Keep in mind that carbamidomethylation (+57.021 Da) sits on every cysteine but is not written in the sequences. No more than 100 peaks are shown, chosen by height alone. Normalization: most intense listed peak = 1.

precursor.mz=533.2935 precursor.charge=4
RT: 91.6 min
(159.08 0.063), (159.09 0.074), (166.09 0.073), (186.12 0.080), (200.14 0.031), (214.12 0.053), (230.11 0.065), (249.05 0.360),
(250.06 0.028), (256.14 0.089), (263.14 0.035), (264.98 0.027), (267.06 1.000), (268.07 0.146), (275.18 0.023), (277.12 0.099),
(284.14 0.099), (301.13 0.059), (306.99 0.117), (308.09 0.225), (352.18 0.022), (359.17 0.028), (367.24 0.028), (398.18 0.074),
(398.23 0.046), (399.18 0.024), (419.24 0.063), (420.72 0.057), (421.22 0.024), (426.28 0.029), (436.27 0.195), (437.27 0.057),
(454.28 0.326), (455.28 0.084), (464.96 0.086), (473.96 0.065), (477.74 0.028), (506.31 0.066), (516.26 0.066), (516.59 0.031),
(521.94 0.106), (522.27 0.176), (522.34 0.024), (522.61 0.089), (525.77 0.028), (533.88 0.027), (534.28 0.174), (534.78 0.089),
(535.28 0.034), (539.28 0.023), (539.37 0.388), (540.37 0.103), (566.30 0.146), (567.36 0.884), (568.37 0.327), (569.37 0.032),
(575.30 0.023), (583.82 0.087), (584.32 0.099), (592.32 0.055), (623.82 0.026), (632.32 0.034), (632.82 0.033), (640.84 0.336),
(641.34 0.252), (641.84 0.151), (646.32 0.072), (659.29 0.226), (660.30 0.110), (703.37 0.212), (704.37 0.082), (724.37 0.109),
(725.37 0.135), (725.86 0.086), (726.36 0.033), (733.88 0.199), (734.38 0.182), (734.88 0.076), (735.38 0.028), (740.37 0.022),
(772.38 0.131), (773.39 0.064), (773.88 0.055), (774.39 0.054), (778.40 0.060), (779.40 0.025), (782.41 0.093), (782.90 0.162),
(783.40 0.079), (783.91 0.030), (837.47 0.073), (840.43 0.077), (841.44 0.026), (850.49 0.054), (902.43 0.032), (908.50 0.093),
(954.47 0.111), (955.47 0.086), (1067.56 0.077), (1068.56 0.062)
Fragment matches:
159.09 → immonium W
166.09 → y1+
186.12 → internal NV-CO
214.12 → internal NV
256.14 → internal PW-CO
263.14 → y2+
275.18 → b5-H2O++
284.14 → internal PW
301.13 → internal WN
352.18 → y5++
367.24 → b3+
398.18 → internal PWN
419.24 → y3+
420.72 → y6++
421.22 → y6++ iso1
426.28 → a4+
436.27 → b4-H2O+
437.27 → b4-H2O+ iso1
454.28 → b4+
455.28 → b4+ iso1
477.74 → y7++
521.94 → y12+++
522.27 → y12+++ iso1
522.61 → y12+++ iso2
525.77 → y8-NH3++
539.37 → a5+
540.37 → a5+ iso1
566.30 → y4+
567.36 → b5+
568.37 → b5+ iso1
569.37 → b5+ iso2
575.30 → y9-NH3++
583.82 → y9++
584.32 → y9++ iso1
632.32 → y10-NH3++
632.82 → y10-NH3++ iso1
640.84 → y10++
641.34 → y10++ iso1
641.84 → y10++ iso2
703.37 → y5+
704.37 → y5+ iso1
724.37 → internal PWNVLN
725.37 → y11-NH3++
733.88 → y11++
734.38 → y11++ iso1
734.88 → y11++ iso2
735.38 → y11++ iso3
782.41 → y12++
782.90 → y12++ iso1
783.40 → y12++ iso2
783.91 → y12++ iso3
840.43 → y6+
841.44 → y6+ iso1
850.49 → b7+
954.47 → y7+
955.47 → y7+ iso1
1067.56 → y8+
1068.56 → y8+ iso1
Top candidate: RPLSLPWNVLNHHFRPF
Match confidence: 0.99
Formula: C102H148N30O21; Theoretical neutral mass: 2129.1435 Da; Precursor error: +0.6 ppm; Explained intensity: 62%; Cleavages seen: 14 of 16; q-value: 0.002

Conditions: Experimental condition: organism: Ixodes scapularis; material: saliva. The peptides result from digestion with trypsin. Data were collected on Q Exactive.